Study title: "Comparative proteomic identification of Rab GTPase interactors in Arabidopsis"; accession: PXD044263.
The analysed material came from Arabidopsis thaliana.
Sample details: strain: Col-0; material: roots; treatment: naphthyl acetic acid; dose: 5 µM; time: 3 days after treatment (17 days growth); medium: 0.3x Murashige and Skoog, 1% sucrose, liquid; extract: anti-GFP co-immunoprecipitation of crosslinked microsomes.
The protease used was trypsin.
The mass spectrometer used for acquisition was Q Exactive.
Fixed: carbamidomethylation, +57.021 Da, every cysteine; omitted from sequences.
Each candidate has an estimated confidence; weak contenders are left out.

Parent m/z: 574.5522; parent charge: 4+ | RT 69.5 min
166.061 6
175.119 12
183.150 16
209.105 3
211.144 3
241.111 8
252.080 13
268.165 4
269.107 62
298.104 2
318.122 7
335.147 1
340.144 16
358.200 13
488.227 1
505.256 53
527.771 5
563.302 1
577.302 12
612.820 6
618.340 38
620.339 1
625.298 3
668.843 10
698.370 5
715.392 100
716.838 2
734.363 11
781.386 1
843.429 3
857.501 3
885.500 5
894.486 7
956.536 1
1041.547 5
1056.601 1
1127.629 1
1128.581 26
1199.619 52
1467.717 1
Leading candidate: MHASFIRPGGVAQDLPLGLCR - 99%
Modified residues: only the fixed ones
Chemical formula: C100H163N31O27S2
Precursor mass error: +0.9 ppm
Explained intensity: 73%
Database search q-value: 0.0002
Precursor neutral mass: 2294.180 Da
Residues the ladder does not order: M1-H2, S4-R7, P8-G10, Q13-D14, G18-L19
Fragment matches: 175.119: y1 | 335.147: y2 | 505.256: y4 | 618.340: y5 | 715.392: y6 | 358.200: y6 2+ | 269.107: b2 | 340.144: b3 | 843.429: b7 | 527.771: b10 2+ | 577.302: b11 2+ | 612.820: b12 2+ | 1467.717: b14 | 734.363: b14 2+ | 318.122: y2-NH3 | 488.227: y4-NH3 | 698.370: y6-NH3 | 241.111: a2 | 183.150: int(LP-CO) | 209.105: int(HA) | 211.144: int(LP) | 268.165: int(PLG)